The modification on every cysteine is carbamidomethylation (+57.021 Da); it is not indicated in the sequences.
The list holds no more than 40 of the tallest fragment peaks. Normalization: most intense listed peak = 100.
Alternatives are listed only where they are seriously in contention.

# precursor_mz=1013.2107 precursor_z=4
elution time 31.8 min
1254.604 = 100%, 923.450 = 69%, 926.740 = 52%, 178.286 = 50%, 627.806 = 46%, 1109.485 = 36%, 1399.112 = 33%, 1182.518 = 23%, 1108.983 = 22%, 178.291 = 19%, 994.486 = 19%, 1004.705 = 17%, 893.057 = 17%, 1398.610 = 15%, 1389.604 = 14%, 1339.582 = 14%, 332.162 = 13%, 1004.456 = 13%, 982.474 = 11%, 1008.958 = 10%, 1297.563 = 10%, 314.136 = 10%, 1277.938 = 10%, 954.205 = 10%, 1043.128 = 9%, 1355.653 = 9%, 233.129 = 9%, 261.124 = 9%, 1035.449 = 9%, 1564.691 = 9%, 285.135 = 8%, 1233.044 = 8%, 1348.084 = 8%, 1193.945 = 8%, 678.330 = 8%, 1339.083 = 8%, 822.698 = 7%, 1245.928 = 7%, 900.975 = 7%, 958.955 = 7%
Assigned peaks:
| m/z | ion |
|---|---|
| 923.45 | y9 |
| 994.49 | y10 +A |
| 1254.60 | y12 +PY |
| 627.81 | y12^2 |
| 1355.65 | y13 +T |
| 678.33 | y13^2 |
| 285.14 | b2 +FH |
| 1035.45 | b18^2 |
| 1108.98 | b19^2 +F |
| 1182.52 | b20^2 +F |
| 1233.04 | b21^2 +T |
| 1297.56 | b22^2 +E |
| 1348.08 | b23^2 +T |
| 1398.61 | b24^2 +T |
| 1043.13 | b27^3 +PYA |
| 1339.08 | b23-H2O^2 |
| 1389.60 | b24-H2O^2 |
| 1008.96 | parent-NH3^4 |
| 233.13 | int. PY-CO |
| 261.12 | int. PY |
| 332.16 | int. PYA |
| 1109.49 | b19^2+i |
| 1339.58 | b23-H2O^2+i |
| 1399.11 | b24^2+i |
Best hit: FHHISTDEVYGDLHSTDDFFTETTPYAPSSPYSASK, fairly confident, 90%
PTMs: none
Elemental formula: C182H253N43O63
Intensity explained: 67%
Bonds covered: 10 of 35
Measured neutral mass: 4048.814 Da
Stretches of unproven order: F1-H2, H3-D18, P25-Y26, P28-K36

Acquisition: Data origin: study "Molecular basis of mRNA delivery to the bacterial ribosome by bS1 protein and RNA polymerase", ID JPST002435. In terms of species, the sample is from Escherichia coli. The sample: fraction: peptide SEC fraction 5. Protease used: trypsin. Fragmentation by HCD; spectra measured on Orbitrap Fusion Lumos.